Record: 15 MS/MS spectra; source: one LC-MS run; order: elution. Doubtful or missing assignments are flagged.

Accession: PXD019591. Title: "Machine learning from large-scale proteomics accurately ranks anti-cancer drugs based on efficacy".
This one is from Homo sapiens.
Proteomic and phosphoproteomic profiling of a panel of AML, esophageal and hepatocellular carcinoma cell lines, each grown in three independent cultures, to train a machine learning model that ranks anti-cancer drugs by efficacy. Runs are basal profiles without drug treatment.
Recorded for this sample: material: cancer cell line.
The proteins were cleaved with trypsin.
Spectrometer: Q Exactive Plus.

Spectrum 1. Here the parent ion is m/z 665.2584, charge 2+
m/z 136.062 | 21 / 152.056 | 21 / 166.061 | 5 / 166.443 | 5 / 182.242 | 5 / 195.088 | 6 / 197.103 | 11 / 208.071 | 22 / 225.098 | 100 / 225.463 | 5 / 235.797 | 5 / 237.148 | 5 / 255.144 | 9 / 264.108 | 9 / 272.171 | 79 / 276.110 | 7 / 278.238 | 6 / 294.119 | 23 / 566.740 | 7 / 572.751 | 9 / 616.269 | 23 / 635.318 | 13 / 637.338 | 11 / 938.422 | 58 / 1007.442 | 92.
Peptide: SHS[Phospho]SSEAYEPR
Assignment confidence: near certain, 98%
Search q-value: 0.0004
Protein's organism: Homo sapiens
Order not shown by the fragments: S1-H2, S4-E6, A7-E9, P10-R11
Annotation: 197.103 = a2; 225.098 = b2; 255.144 = y2-NH3; 272.171 = y2; 294.119 = b3-H3PO4; 572.751 = y10-H3PO4++; 616.269 = precursor-H3PO4++; 635.318 = y5; 938.422 = y8; 1007.442 = y9-H3PO4

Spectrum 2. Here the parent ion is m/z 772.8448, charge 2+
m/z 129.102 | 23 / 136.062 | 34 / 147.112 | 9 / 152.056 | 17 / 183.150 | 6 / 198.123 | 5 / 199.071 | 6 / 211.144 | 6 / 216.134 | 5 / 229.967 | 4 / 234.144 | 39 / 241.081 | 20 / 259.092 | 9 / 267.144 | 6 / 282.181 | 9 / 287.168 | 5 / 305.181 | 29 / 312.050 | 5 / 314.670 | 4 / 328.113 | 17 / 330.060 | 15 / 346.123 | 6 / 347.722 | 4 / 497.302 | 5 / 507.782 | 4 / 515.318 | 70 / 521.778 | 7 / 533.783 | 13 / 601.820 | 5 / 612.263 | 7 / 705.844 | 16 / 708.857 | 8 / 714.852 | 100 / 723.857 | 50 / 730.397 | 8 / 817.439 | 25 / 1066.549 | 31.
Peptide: [Acetyl]-SESSS[Phospho]KSSQPLASK
Assignment confidence: very likely, 85%
Alternatives: [Acetyl]-SESS[Phospho]SKSSQPLASK, long shot, 5%
Positional isomers that this scan does not fully resolve.
Protein's organism: Homo sapiens
Order not shown by the fragments: S1-E2, S4-K6, S7-Q9, P10-L11
Annotation under the best match: 129.102 = y1-H2O; 147.112 = y1; 183.150 = int PL-CO; 211.144 = int PL; 216.134 = y2-H2O; 234.144 = y2; 241.081 = b2-H2O; 259.092 = b2; 282.181 = int PLA; 287.168 = y3-H2O; 305.181 = y3; 328.113 = b3-H2O; 346.123 = b3; 497.302 = y5-H2O; 507.782 = y10-H3PO4++; 515.318 = y5; 723.857 = precursor-H3PO4++; 817.439 = y8

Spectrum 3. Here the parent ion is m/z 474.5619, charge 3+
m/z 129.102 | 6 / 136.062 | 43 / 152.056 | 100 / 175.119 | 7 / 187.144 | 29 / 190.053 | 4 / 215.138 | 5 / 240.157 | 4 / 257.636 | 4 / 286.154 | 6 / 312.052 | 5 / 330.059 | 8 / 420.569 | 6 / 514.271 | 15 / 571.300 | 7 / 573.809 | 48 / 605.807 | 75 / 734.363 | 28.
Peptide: IGRPM[Oxidation]VAS[Phospho]PNQR
Assignment confidence: very likely, 90%
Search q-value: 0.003
Protein's organism: Homo sapiens
Order not shown by the fragments: I1-M5, V6-S8, P9-Q11
Annotation: 175.119 = y1; 257.636 = y4++; 286.154 = b5++; 514.271 = y4; 571.300 = b5; 605.807 = y11-H3PO4++

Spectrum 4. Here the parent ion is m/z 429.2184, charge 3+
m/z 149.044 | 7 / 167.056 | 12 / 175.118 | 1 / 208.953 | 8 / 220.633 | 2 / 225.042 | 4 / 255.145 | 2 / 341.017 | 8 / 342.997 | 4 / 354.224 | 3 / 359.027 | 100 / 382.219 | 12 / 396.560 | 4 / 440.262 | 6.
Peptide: RPGAPSLS[Phospho]PAPR
Assignment confidence: toss-up, 50%
Alternatives: RPGAPS[Phospho]LSPAPR, toss-up, 40%
Positional isomers that this scan does not fully resolve.
Protein's organism: Homo sapiens
Annotation under the best match: 175.118 = y1; 220.633 = y4++; 255.145 = y2-NH3; 354.224 = a4; 382.219 = b4; 396.560 = precursor-H3PO4+++; 440.262 = y4

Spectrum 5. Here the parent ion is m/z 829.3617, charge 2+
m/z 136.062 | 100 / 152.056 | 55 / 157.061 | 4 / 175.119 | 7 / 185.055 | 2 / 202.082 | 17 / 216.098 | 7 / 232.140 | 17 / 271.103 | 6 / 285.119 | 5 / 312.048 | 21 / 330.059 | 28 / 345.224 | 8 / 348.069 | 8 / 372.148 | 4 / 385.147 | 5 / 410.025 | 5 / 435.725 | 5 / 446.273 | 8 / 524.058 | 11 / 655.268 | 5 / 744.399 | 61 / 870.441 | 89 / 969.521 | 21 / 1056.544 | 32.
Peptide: NSSNTSVGS[Phospho]PSNTIGR
Assignment confidence: near certain, 99%
Protein's organism: Homo sapiens
Order not shown by the fragments: N1-S2, S3-S9, P10-N12
Annotation: 175.119 = y1; 185.055 = b2-NH3; 202.082 = b2; 216.098 = int NT; 232.140 = y2; 271.103 = b3-H2O; 345.224 = y3; 385.147 = b4-H2O; 435.725 = y9-H3PO4++; 446.273 = y4; 744.399 = y7; 870.441 = y9-H3PO4; 1056.544 = y11-H3PO4

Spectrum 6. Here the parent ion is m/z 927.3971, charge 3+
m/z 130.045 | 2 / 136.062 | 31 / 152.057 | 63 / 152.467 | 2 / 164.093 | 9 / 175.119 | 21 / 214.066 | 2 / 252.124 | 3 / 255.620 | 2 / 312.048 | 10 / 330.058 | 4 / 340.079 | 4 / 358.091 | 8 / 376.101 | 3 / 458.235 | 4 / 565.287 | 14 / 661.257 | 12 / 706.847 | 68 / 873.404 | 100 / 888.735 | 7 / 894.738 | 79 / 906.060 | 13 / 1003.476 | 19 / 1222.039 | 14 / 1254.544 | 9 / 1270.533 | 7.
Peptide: [Acetyl]-MESRDPAQPM[Oxidation]S[Phospho]PGEATQSGARPADR
Assignment confidence: long shot, 30%
Alternatives: [Acetyl]-M[Oxidation]ESRDPAQPMS[Phospho]PGEATQSGARPADR, long shot, 30%; other, toss-up, 40%
Positional isomers that this scan does not fully resolve.
Annotation under the best match: 175.119 = y1; 458.235 = y4; 565.287 = y11++; 661.257 = b5; 706.847 = y14++; 894.738 = precursor-H3PO4+++; 906.060 = precursor-CH4SO+++; 1254.544 = b24-H3PO4++

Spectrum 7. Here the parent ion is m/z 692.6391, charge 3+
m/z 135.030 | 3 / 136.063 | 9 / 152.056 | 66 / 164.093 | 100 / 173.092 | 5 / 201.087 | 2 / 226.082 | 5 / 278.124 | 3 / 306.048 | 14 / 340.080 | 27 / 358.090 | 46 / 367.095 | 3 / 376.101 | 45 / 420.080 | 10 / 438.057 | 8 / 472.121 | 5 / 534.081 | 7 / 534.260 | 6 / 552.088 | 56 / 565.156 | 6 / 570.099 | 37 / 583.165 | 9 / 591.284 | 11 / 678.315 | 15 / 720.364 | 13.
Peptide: AES[Phospho]GPDLRYEVTSGGGGTSR
Assignment confidence: very likely, 90%
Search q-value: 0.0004
Protein's organism: Homo sapiens
Order not shown by the fragments: A1-E2, S3-D6, L7-T12, G15-R20
Annotation: 173.092 = a2; 201.087 = b2; 534.260 = y6; 591.284 = y7; 678.315 = y8; 720.364 = y14++

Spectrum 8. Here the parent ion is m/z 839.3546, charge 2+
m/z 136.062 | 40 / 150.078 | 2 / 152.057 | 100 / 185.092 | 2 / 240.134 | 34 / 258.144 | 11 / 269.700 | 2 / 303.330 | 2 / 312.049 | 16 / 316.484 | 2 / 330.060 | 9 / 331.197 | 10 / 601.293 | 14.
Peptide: ASVLDTSM[Oxidation]SAGSGS[Phospho]PSK
Assignment confidence: toss-up, 45%
Alternatives: ASVLDTSM[Oxidation]SAGS[Phospho]GSPSK, long shot, 10%; other, toss-up, 45%
Positional isomers that this scan does not fully resolve.
Annotation under the best match: 240.134 = b3-H2O; 258.144 = b3; 331.197 = y3; 601.293 = y7-H3PO4

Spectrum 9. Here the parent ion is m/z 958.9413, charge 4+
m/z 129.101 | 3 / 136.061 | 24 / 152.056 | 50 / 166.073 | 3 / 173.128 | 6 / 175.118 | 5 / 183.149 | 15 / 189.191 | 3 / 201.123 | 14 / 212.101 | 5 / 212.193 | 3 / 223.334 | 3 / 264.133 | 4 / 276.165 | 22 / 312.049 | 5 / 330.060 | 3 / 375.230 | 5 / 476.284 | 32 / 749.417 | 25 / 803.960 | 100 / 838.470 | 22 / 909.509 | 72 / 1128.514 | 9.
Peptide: TVLC[Carbamidomethyl]GTC[Carbamidomethyl]GQPADKASASGSGAQVGGPISSGS[Phospho]SASSVTVTR
Assignment confidence: long shot, 10%
Alternatives: TVLC[Carbamidomethyl]GTC[Carbamidomethyl]GQPADKASASGSGAQVGGPISSGSS[Phospho]ASSVTVTR, long shot, 10%; TVLC[Carbamidomethyl]GTC[Carbamidomethyl]GQPADKASASGSGAQVGGPIS[Phospho]SGSSASSVTVTR, long shot, 5%; TVLC[Carbamidomethyl]GTC[Carbamidomethyl]GQPADKASASGSGAQVGGPISS[Phospho]GSSASSVTVTR, long shot, 5%; other, likely, 70%
Positional isomers that this scan does not fully resolve.
Annotation under the best match: 173.128 = a2; 175.118 = y1; 201.123 = b2; 212.101 = int GGP; 276.165 = y2; 375.230 = y3; 476.284 = y4; 749.417 = y7

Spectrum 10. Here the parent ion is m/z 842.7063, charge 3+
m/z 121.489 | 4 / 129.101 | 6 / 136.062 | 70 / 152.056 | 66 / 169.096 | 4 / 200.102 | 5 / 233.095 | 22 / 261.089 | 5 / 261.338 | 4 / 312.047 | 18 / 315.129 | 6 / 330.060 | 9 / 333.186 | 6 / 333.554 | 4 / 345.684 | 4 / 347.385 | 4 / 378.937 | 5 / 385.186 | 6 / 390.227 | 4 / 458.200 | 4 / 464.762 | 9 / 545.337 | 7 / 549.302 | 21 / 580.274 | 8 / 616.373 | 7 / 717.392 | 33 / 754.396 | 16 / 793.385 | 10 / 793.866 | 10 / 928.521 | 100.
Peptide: AQKEMS[Phospho]PS[Phospho]PPAAQDPGGTALVSAR
Assignment confidence: very likely, 90%
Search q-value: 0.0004
Protein's organism: Homo sapiens
Order not shown by the fragments: A1-Q2, K3-S8, P9-D14, P15-T18, L20-V21, S22-R24
Annotation: 200.102 = b2; 315.129 = int AQD; 333.186 = y3; 464.762 = y10++; 545.337 = y5; 580.274 = int PPAAQD; 616.373 = y6; 754.396 = y16++; 928.521 = y10

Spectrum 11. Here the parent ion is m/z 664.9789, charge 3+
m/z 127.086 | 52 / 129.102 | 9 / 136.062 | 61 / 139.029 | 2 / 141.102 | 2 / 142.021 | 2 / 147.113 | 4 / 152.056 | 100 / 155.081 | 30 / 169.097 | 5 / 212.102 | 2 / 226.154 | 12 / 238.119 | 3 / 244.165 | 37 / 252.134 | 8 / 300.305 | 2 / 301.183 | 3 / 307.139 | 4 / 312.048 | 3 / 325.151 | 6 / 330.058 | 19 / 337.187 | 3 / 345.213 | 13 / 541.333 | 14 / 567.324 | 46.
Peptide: GPPASS[Phospho]PAPAPKFS[Phospho]PVTPK
Assignment confidence: likely, 65%
Alternatives: GPPAS[Phospho]SPAPAPKFS[Phospho]PVTPK, long shot, 25%; other, long shot, 10%
Positional isomers that this scan does not fully resolve.
Protein's organism: Homo sapiens
Annotation under the best match: 127.086 = a2; 129.102 = y1-H2O; 147.113 = y1; 155.081 = b2; 226.154 = y2-H2O; 244.165 = y2; 252.134 = b3; 337.187 = int PAPA; 345.213 = y3; 541.333 = y5

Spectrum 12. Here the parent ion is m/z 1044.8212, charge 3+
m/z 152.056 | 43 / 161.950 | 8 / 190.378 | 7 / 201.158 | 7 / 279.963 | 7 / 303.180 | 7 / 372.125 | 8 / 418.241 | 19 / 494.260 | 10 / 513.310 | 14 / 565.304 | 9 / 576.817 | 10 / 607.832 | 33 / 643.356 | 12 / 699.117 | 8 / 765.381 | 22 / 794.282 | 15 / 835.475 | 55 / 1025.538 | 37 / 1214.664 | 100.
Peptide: SVVES[Phospho]DQEEPPGLEAAEAPGPQPPQPLQR
Assignment confidence: long shot, 30%
Alternatives: S[Phospho]VVESDQEEPPGLEAAEAPGPQPPQPLQR, long shot, 30%; other, toss-up, 40%
Positional isomers that this scan does not fully resolve.
Annotation under the best match: 303.180 = y2; 418.241 = y7++; 494.260 = int PPGLE; 513.310 = y4; 607.832 = y11++; 643.356 = y12++; 835.475 = y7; 1025.538 = y20++; 1214.664 = y11

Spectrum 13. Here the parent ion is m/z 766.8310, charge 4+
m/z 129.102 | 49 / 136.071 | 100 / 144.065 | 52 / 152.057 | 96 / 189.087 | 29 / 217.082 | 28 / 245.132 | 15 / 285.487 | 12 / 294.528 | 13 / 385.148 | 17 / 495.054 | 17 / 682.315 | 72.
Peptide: DTYSDRSGSSS[Phospho]PDSEITELKFPSINHD
Assignment confidence: long shot, 25%
Alternatives: DTYS[Phospho]DRSGSSSPDSEITELKFPSINHD, long shot, 5%; DTYSDRSGS[Phospho]SSPDSEITELKFPSINHD, long shot, 5%; DTYSDRSGSS[Phospho]SPDSEITELKFPSINHD, long shot, 5%; other, toss-up, 60%
Positional isomers that this scan does not fully resolve.
Annotation under the best match: 189.087 = a2; 217.082 = b2; 385.148 = y3; 682.315 = y6

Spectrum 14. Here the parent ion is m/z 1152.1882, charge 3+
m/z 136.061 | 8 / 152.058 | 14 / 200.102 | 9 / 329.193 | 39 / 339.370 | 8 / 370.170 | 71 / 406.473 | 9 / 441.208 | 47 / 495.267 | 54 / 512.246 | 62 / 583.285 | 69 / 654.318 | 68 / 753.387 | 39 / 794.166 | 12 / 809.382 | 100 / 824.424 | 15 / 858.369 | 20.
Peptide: [Acetyl]-AAQGAAAAVAAGTSGVAGEGEPGPGENAAAEGTAPS[Phospho]PGR
Assignment confidence: very likely, 90%
Protein's organism: Homo sapiens
Order not shown by the fragments: A1-G4, A11-E21, P22-S36, P37-R39
Annotation: 200.102 = int AQ; 329.193 = y3; 370.170 = b4; 441.208 = b5; 495.267 = y5-H3PO4; 512.246 = b6; 583.285 = b7; 654.318 = b8; 753.387 = b9; 809.382 = y18-H3PO4++; 824.424 = b10; 858.369 = y18++

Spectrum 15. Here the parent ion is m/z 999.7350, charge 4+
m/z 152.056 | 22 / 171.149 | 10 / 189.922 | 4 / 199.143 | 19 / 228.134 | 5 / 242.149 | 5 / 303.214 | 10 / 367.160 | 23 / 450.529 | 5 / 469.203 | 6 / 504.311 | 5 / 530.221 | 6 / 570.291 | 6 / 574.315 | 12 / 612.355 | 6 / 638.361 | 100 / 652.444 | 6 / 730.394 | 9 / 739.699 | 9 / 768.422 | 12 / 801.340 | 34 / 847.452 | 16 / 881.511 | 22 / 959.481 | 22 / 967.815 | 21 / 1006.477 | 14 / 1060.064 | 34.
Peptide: VVLGDGVQLPPGDYSTT[Phospho]PGGTLFSTT[Phospho]PGGTRIIYDRK
Assignment confidence: long shot, 15%
Alternatives: VVLGDGVQLPPGDYSTT[Phospho]PGGTLFS[Phospho]TTPGGTRIIYDRK, long shot, 10%; VVLGDGVQLPPGDYS[Phospho]TTPGGTLFSTT[Phospho]PGGTRIIYDRK, long shot, 5%; VVLGDGVQLPPGDY[Phospho]STTPGGTLFSTT[Phospho]PGGTRIIYDRK, long shot, 5%; other, likely, 65%
Positional isomers that this scan does not fully resolve.
Annotation under the best match: 171.149 = a2; 199.143 = b2; 228.134 = int VQ; 242.149 = int QL; 303.214 = y2; 367.160 = int PPGD; 530.221 = int PPGDY; 638.361 = y11++; 730.394 = y13-H3PO4++; 739.699 = y20+++; 768.422 = b8; 847.452 = y15-H3PO4++; 881.511 = b9; 1060.064 = y20-H3PO4++